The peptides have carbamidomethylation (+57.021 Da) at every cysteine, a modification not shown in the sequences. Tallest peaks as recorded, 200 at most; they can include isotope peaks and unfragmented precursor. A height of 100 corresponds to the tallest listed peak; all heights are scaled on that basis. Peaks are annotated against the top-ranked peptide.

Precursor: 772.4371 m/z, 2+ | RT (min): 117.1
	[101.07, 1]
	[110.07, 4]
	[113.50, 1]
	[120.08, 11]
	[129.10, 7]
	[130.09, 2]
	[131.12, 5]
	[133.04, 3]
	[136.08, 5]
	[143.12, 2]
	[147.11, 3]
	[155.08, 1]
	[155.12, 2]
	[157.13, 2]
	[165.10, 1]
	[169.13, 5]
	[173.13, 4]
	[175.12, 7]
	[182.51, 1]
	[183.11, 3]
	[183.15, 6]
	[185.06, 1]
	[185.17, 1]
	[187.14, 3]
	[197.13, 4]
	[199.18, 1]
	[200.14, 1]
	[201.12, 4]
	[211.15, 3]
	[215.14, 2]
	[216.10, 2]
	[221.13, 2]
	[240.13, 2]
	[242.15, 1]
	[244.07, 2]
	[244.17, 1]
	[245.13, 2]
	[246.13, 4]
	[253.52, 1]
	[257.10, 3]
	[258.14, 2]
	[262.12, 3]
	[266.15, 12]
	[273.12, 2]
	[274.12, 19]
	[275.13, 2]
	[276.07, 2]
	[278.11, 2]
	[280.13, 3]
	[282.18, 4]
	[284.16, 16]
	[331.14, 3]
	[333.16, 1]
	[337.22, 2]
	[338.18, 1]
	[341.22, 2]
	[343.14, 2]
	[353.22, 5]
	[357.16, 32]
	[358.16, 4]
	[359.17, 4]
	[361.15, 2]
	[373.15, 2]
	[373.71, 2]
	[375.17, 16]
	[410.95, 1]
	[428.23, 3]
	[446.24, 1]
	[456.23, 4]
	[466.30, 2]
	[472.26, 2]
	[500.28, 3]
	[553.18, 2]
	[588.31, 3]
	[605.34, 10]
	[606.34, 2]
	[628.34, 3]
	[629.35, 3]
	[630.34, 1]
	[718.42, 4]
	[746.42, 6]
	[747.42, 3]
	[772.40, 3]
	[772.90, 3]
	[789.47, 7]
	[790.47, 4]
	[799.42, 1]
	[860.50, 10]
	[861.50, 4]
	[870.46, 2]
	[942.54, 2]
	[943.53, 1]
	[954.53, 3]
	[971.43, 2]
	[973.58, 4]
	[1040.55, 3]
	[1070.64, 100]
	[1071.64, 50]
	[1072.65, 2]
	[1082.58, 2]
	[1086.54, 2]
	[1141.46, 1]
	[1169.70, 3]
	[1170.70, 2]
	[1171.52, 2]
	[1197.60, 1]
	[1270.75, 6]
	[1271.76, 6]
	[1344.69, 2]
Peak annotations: 175.12 y1+ +R; 338.18 y2+ +Y; 605.34 y5+ +PVA; 718.42 y6+ +L; 789.47 y7+ +A; 860.50 y8+ +A; 973.58 y9+ +I; 1070.64 y10+ +P; 1169.70 y11+ +V; 1270.75 y12+ +T; 274.12 b2+ +LC; 375.17 b3+ +T; 588.31 y5-NH3+; 357.16 b3-H2O+; 456.23 b4-H2O+; 246.13 a2+; 169.13 int(VP-CO); 173.13 int(TV-CO); 183.11 int(TV-H2O); 183.15 int(PI-CO); 197.13 int(VP); 201.12 int(TV); 211.15 int(PI); 282.18 int(PIA); 343.14 int(CTV-H2O); 353.22 int(PIAA); 361.15 int(CTV); 466.30 int(PIAAL); 133.04 imm(C(cam)); 136.08 imm(Y); 358.16 b3-H2O+ 13C; 606.34 y5+ 13C; 790.47 y7+ 13C; 861.50 y8+ 13C; 1071.64 y10+ 13C; 1072.65 y10+ 13C2; 1170.70 y11+ 13C; 1271.76 y12+ 13C
Proposed sequence: LCTVPIAALPVAYR
Confidence: 99%
Could also be: none
PTMs: only the fixed ones
Elemental formula: C71H118N18O18S
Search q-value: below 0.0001
Protein: Hcy-binding domain-containing protein (DPMN_046092, A0A9D4D674)
Location: 226-239
Precursor neutral mass: 1542.860 Da

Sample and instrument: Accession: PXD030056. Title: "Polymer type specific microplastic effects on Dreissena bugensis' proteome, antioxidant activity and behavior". Organism of origin: Dreissena rostriformis bugensis. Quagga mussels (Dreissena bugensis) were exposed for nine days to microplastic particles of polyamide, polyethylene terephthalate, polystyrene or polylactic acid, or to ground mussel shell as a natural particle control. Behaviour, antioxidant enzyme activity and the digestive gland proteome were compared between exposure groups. Protease for the digest: trypsin. Instrument: Q Exactive HF-X.